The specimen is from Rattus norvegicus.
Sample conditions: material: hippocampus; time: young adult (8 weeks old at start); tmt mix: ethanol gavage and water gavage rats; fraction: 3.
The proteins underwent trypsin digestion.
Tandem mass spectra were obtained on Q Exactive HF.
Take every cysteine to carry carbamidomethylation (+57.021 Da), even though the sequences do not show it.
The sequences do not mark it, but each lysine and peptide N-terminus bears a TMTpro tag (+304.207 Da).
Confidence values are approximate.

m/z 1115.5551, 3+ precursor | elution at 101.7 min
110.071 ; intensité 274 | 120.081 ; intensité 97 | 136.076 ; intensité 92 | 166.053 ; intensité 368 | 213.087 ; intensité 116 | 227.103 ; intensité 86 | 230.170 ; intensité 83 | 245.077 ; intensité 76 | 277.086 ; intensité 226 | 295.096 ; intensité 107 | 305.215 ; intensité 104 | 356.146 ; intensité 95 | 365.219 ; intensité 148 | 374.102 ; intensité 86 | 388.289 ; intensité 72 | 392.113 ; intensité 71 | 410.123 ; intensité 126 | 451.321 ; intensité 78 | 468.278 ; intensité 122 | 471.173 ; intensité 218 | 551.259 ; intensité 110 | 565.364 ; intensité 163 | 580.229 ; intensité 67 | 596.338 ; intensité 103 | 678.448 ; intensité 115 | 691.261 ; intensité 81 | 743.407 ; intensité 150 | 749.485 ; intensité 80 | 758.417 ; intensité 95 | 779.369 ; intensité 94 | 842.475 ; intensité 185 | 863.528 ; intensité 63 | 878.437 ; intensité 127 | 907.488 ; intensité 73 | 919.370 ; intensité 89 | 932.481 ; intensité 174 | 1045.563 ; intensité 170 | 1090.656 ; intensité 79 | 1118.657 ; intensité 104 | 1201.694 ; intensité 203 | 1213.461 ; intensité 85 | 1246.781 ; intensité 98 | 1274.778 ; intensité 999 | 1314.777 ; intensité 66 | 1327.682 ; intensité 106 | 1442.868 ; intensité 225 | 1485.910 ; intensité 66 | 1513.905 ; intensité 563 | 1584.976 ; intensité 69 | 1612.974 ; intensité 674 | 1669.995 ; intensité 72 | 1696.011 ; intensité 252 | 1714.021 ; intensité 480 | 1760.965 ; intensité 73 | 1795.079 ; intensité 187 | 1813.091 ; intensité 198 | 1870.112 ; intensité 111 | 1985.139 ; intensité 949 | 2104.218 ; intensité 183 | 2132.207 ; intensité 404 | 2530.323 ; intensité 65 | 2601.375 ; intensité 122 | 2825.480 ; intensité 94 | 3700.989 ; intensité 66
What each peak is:
166.053  y1 +M[+15.9949]
295.096  y2 +E
410.123  y3 +D
580.229  y5 +GL
1213.461  y10
468.278  b1 +Y
596.338  b3 +GA
743.407  b4 +F
842.475  b5 +V
1274.778  b6 +K
1442.868  b8 +PA
1513.905  b9 +A
1612.974  b10 +V
1714.021  b11 +T
1813.091  b12 +V
1870.112  b13 +G
1985.139  b14 +D
2132.207  b15 +F
277.086  y2-H2O
392.113  y3-H2O
1696.011  b11-H2O
1795.079  b12-H2O
1246.781  a6
1485.910  a9
1584.976  a10
2104.218  a15
227.103  PE internal
245.077  ED internal
356.146  PEE internal
471.173  PEED internal
691.261  PEEDYG internal
120.081  imm. F
136.076  imm. Y
305.215  intact tag
Proposed sequence: YGAFVKPAAVTVGDFPEEDYGLDEM[+15.9949] (confidence 99%)
PTMs: oxidation on M25
Chemical formula: C140[13C]14H228N28[15N]4O48S
Calculated monoisotopic mass: 3343.6456 Da
Precursor mass error: -0.6 ppm
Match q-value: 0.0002